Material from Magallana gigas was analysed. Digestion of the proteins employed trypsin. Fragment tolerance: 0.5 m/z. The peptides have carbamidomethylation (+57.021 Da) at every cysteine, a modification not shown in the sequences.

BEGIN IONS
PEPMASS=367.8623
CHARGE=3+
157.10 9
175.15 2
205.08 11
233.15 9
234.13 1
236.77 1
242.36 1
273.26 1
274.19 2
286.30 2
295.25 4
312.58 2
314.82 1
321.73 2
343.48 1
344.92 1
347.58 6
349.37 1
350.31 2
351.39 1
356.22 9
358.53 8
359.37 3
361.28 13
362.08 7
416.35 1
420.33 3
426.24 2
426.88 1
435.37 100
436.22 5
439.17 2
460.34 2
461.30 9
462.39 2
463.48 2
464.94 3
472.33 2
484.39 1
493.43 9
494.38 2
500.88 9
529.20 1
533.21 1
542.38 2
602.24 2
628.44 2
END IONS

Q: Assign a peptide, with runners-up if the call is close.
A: TMGALGVTHSK 99%

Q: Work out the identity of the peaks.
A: a2 205.08 | b2 233.15 | b4 361.28 | y9(2+) 435.37 | y4 472.33 | y10(2+) 500.88

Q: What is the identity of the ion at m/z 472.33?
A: The peak at m/z 472.33 is y4: the last 4 residues (THSK), charge 1+.